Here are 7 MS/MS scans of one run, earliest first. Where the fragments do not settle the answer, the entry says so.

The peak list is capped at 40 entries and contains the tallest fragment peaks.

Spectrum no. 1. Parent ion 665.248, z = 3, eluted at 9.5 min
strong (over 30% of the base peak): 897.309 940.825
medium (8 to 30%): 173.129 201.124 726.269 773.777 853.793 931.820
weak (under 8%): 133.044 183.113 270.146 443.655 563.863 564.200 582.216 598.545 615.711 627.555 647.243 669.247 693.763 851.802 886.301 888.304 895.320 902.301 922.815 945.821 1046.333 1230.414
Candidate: ISSC[Carbamidomethyl]C[Carbamidomethyl]RPSC[Carbamidomethyl]C[Carbamidomethyl]GSSC[Carbamidomethyl]C[Carbamidomethyl]R (prob. 0.99)
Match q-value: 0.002
Ion assignments: 940.825 = y15++, 897.309 = y14++, 773.777 = y12++, 853.793 = y13++, 173.129 = a2+, 931.820 = y15-H2O++, 726.269 = y6+, 201.124 = b2+, 693.763 = y11++, 615.711 = y10++, 669.247 = y5+, 582.216 = y4+, 886.301 = y7+, 888.304 = y14-H2O++, 1230.414 = y10+, 564.200 = y4-H2O+, 627.555 = y15+++, 133.044 = C(cam) immonium, 270.146 = b3-H2O+, 443.655 = y7++, 598.545 = y14+++, 183.113 = b2-H2O+, 1046.333 = y8+

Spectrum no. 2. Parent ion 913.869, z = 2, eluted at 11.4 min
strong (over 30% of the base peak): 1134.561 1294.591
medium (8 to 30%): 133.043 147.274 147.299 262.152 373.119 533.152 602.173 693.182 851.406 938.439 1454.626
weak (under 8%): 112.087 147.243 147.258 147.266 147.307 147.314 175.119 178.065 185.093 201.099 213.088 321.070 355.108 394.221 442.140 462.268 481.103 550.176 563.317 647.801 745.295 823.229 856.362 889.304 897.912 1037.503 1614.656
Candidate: DPC[Carbamidomethyl]C[Carbamidomethyl]C[Carbamidomethyl]PRVSC[Carbamidomethyl]QTTVS (prob. 0.60); else DPC[Carbamidomethyl]C[Carbamidomethyl]C[Carbamidomethyl]RPVSC[Carbamidomethyl]QTTVS (prob. 0.15); else something else (prob. 0.25)
Ion assignments (best match): 1134.561 = y10+, 1294.591 = y11+, 1454.626 = y12+, 693.182 = b5+, 533.152 = b4+, 373.119 = b3+, 133.043 = C(cam) immonium, 185.093 = a2+, 856.362 = y14++, 1037.503 = y9+, 321.070 = int. C[Carbamidomethyl]C[Carbamidomethyl], 1614.656 = y13+, 355.108 = b3-H2O+, 112.087 = R-NH3 immonium, 647.801 = y11++, 213.088 = b2+, 481.103 = int. C[Carbamidomethyl]C[Carbamidomethyl]C[Carbamidomethyl]

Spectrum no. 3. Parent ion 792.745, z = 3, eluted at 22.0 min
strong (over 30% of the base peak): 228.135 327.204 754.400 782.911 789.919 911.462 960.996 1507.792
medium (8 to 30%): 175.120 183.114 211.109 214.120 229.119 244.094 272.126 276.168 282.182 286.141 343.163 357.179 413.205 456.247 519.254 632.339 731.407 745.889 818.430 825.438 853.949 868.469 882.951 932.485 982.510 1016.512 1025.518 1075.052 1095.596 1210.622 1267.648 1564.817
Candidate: LNVEVD[Carbamidomethyl]AAPTVDLNHVLNETR (prob. 0.60); else LNVEVDAAPTVD[Carbamidomethyl]LNHVLNETR (prob. 0.10); else something else (prob. 0.30)
Ion assignments (best match): 228.135 = b2+, 754.400 = y13++, 1507.792 = y13+, 911.462 = y16++, 960.996 = y17++, 789.919 = y14++, 327.204 = b3+, 1025.518 = y18++, 1210.622 = y10+, 825.438 = y15++, 343.163 = int. NVE, 456.247 = b4+, 632.339 = y5+, 982.510 = y8+, 229.119 = int. VE, 1075.052 = y19++, 1095.596 = y9+, 276.168 = y2+, 211.109 = b2-NH3+, 731.407 = y6+, 868.469 = y7+, 244.094 = int. D[Carbamidomethyl]A, 1016.512 = y18-H2O++, 745.889 = y13-NH3++, 519.254 = y4+, 272.126 = int. VD[Carbamidomethyl], 413.205 = int. PTVD, 175.120 = y1+, 214.120 = int. NV, 357.179 = int. LNE

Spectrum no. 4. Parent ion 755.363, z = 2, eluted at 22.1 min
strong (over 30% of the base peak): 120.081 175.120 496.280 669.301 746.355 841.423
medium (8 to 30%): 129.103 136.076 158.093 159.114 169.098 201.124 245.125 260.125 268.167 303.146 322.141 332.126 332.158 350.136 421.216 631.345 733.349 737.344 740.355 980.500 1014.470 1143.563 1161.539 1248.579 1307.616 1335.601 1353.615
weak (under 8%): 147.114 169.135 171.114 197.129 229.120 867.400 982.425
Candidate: [Formyl]-SSFYRPTFFSSR (prob. 0.65); else S[Formyl]SFYRPTFFSSR (prob. 0.10); else SS[Formyl]FYRPTFFSSR (prob. 0.10)
Ion assignments (best match): 841.423 = y7+, 746.355 = parent-H2O++, 120.081 = F immonium, 175.120 = y1+, 669.301 = b5+, 350.136 = b3+, 980.500 = y8-NH3+, 136.076 = Y immonium, 1014.470 = b8+, 1161.539 = b9+, 1143.563 = y9-NH3+, 1335.601 = b11+, 1248.579 = b10+, 332.126 = b3-H2O+, 1307.616 = a11+, 158.093 = y1-NH3+, 245.125 = y2-NH3+, 332.158 = y3-NH3+, 322.141 = a3+, 421.216 = y7++, 867.400 = b7+

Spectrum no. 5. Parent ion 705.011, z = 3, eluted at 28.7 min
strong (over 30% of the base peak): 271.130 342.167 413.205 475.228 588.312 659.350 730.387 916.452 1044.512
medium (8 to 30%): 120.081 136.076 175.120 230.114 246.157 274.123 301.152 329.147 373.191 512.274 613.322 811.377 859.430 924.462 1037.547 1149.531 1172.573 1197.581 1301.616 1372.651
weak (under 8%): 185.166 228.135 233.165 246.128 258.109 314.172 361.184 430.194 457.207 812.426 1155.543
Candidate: [Formyl]-LEAAVTQAEQQGEAALNDAR (prob. 0.85); else something else (prob. 0.15)
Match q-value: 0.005
Ion assignments: 342.167 = b3+, 413.205 = b4+, 916.452 = y9+, 271.130 = b2+, 730.387 = y7+, 659.350 = y6+, 588.312 = y5+, 475.228 = y4+, 1044.512 = y10+, 246.157 = y2+, 512.274 = b5+, 1197.581 = b11+, 1372.651 = y13+, 1172.573 = y11+, 859.430 = y8+, 230.114 = int. TQ, 1301.616 = y12+, 613.322 = b6+, 175.120 = y1+, 329.147 = int. QAE, 301.152 = int. TQA, 314.172 = a3+, 1155.543 = y11-NH3+, 258.109 = int. EQ, 361.184 = y3+, 430.194 = int. TQAE, 812.426 = b8+, 228.135 = int. LN, 457.207 = int. QAEQ

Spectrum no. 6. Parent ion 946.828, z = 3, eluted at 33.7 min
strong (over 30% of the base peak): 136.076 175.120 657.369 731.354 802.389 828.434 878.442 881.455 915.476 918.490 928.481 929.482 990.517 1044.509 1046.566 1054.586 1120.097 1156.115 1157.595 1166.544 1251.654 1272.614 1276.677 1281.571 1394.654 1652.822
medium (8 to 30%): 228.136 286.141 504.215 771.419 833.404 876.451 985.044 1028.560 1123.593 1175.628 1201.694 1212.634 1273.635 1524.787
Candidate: GNSLLNFVLGTYTAIDLDTGNPATNVR isolated at M+2 (prob. 0.85); else something else (prob. 0.15)
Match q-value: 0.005
Ion assignments: 657.369 = y6+, 828.434 = y8+, 929.482 = y9+, 1044.509 = y10+, 175.120 = y1+, 1272.614 = y12+, 136.076 = Y immonium, 1157.595 = y11+, 771.419 = y7+

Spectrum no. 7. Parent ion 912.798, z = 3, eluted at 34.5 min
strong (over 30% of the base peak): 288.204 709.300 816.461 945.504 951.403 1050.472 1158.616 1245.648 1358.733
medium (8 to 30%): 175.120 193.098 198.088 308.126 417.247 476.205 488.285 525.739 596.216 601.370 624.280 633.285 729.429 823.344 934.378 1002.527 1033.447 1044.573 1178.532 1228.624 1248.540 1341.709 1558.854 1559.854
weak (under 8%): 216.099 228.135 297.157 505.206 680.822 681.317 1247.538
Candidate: [Carbamidomethyl]-YSC[Carbamidomethyl]QLNQVQSLISNVESQLAEIR (prob. 0.25); else something else (prob. 0.75)
Ion assignments: 1245.648 = y11+, 945.504 = y8+, 951.403 = b7+, 1050.472 = b8+, 816.461 = y7+, 1358.733 = y12+, 1158.616 = y10+, 709.300 = b5+, 288.204 = y2+, 1044.573 = y9+, 596.216 = b4+, 175.120 = y1+, 417.247 = y3+, 488.285 = y4+, 193.098 = a1+, 823.344 = b6+, 1228.624 = y11-NH3+, 601.370 = y5+, 198.088 = int. QS-H2O, 1033.447 = b8-NH3+, 729.429 = y6+, 1559.854 = y14+ M+1, 934.378 = b7-NH3+, 308.126 = b2+, 1341.709 = y12-NH3+, 1558.854 = y14+, 1248.540 = b10-NH3+, 1178.532 = b9+, 228.135 = int. LN, 216.099 = int. QS

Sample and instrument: Digested with trypsin. MS instrument: Orbitrap Fusion Lumos | fragmentation: HCD.